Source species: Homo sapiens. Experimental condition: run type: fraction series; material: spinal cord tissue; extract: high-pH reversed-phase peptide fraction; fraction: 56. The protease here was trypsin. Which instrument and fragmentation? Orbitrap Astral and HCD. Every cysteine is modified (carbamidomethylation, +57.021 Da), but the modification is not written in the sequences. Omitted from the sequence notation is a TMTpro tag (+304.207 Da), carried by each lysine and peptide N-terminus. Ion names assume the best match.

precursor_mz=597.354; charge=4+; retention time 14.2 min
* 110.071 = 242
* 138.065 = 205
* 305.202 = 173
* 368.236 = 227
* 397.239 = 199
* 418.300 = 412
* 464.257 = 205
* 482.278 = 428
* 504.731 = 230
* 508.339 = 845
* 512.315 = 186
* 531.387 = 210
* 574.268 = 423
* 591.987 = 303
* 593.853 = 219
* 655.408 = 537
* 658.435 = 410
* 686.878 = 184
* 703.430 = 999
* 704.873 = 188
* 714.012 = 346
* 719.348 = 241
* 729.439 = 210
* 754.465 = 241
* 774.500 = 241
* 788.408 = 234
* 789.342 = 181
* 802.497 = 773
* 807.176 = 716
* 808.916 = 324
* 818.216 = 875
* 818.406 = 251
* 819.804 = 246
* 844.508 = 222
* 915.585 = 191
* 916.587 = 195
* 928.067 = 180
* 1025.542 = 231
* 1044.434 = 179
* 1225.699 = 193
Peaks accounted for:
703.430: b4+
508.339: y2+
802.497: b5+
655.408: y3+
418.300: b1+
110.071: H immonium
774.500: a5+
531.387: b2+
916.587: b6+ iso1
915.585: b6+
686.878: y9++
Possible sequences: {"LLGN[Deamidated]VLVCVLAHHFGK": "98%"}
Mods: deamidation on N4
Elemental formula: C98[13C]14H182N24[15N]4O26S
Calculated monoisotopic mass: 2385.3852 Da
Backbone bonds with an ion: 8 of 15
Protein match: Hemoglobin subunit beta (HBB, P68871)
Residues: 106-121